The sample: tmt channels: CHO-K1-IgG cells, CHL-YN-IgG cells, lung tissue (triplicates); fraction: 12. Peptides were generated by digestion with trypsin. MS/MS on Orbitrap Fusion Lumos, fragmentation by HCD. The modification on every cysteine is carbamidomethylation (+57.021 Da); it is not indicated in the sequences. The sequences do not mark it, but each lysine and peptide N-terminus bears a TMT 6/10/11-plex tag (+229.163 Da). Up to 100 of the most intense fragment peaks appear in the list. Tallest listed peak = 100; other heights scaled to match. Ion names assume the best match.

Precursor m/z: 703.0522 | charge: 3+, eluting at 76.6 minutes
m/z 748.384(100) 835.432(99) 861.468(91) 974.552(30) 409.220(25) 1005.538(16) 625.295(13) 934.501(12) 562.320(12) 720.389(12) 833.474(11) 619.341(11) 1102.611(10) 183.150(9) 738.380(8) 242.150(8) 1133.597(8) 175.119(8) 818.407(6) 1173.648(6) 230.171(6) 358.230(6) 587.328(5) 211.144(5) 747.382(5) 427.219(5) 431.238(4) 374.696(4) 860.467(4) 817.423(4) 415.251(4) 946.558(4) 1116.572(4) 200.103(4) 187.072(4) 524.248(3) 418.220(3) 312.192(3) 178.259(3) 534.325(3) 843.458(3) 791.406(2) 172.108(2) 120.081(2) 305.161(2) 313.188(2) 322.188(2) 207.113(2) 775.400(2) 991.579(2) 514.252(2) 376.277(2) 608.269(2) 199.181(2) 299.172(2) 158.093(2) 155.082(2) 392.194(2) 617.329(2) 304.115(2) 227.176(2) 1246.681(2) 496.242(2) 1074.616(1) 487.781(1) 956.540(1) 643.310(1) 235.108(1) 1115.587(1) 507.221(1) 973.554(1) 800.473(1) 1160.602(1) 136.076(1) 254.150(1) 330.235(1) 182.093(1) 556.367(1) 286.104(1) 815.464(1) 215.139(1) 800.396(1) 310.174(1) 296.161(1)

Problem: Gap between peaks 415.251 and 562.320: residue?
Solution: Difference 147.069, in line with phenylalanine (F) (residue mass 147.068).

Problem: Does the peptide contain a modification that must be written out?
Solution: No, nothing to report.

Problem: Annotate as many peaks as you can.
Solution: 748.384 (b(5)), 835.432 (y(7)), 861.468 (b(6)), 974.552 (b(7)), 409.220 (y(3)), 1005.538 (y(9)), 625.295 (y(5)), 934.501 (y(8)), 562.320 (b(3)), 720.389 (a(5)), 833.474 (a(6)), 619.341 (b(4)), 1102.611 (b(8)), 183.150 (internal-PL-CO), 738.380 (y(6)), 242.150 (internal-LQ), 1133.597 (y(10)), 175.119 (y(1)), 818.407 (y(7)-NH3), 1173.648 (b(9)), 230.171 (cleaved tag), 358.230 (b(1)), 211.144 (internal-PL), 427.219 (internal-PLTD), 817.423 (y(7)-H2O), 415.251 (b(2)), 946.558 (a(7)), 1116.572 (y(10)-NH3), 200.103 (internal-QA), 187.072 (internal-GE), 524.248 (y(4)), 418.220 (y(7)++), 312.192 (internal-PLT), 534.325 (a(3)), 843.458 (b(6)-H2O), 172.108 (internal-QA-CO), 120.081 (Imm-F), 305.161 (y(2)-NH3), 313.188 (internal-LQA), 322.188 (y(2)), 207.113 (internal-SF-CO), 514.252 (internal-PLTDS), 608.269 (y(5)-NH3), 199.181 (internal-LL-CO), 299.172 (internal-QAV), 158.093 (y(1)-NH3), 392.194 (y(3)-NH3), 304.115 (internal-TDS), 227.176 (internal-LL), 1246.681 (y(11)), 1074.616 (a(8)), 956.540 (b(7)-H2O), 235.108 (internal-SF), 1115.587 (y(10)-H2O), 507.221 (y(4)-NH3), 330.235 (a(1)), 286.104 (internal-TDS-H2O), 215.139 (internal-LT)

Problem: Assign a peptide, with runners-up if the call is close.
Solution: QGFGELLQAVPLTDSFR
Assignment confidence: 0.99
Competing matches: n/a

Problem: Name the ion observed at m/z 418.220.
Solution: Assignment for m/z 418.220: y(7)++, i.e. the last 7 residues (PLTDSFR), charge 2+.

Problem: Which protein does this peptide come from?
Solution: DNA repair nuclease/redox regulator APEX1 (APE, Q9Z2J2), residues 237 to 253.

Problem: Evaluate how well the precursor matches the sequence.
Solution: A theoretical m/z of 703.0510 puts the error at +1.7 ppm.

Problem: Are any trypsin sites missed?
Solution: No missed cleavages.